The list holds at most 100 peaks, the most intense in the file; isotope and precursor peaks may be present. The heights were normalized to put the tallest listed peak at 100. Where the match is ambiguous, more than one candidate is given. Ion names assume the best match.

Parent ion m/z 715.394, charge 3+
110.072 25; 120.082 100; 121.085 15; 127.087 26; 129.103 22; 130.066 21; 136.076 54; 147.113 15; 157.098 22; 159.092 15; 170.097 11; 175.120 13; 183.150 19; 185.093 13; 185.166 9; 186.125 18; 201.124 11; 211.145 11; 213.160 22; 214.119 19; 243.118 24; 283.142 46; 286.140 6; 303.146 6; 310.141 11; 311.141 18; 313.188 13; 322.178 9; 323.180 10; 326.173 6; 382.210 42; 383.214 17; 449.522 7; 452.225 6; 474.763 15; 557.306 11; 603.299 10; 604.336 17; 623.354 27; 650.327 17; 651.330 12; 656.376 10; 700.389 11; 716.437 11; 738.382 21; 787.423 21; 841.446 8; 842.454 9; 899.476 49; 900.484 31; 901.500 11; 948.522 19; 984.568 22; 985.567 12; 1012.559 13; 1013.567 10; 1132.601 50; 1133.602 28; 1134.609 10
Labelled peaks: 120.082: Imm-F, 121.085: Imm-F isotope, 159.092: Imm-W, 175.120: y1+, 326.173: int(PID), 474.763: y8++, 557.306: b4+, 623.354: y5+, 656.376: b5+, 738.382: y6+, 842.454: b6+, 899.476: b7+, 900.484: b7+ isotope, 948.522: y8+, 984.568: a8+, 985.567: a8+ isotope, 1012.559: b8+, 1013.567: b8+ isotope, 1132.601: y10+, 1133.602: y10+ isotope, 1134.609: y10+ 2nd isotope
Likeliest peptide: (cam)-RITEVWGIPSPIDTVFTR
Probability correct: 0.50
Also possible: RITE(cam)VWGIPSPIDTVFTR (0.35)
From protein: SMB domain-containing protein (F6VTD3)
Protein's organism: Equus caballus
Measured neutral mass: 2143.160 Da

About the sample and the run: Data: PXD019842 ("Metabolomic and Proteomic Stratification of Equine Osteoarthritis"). The sample was obtained from Equus caballus. The sample: material: synovial fluid; extract: ProteoMiner depleted. Enzymatic digestion was performed using trypsin. Run on Q Exactive.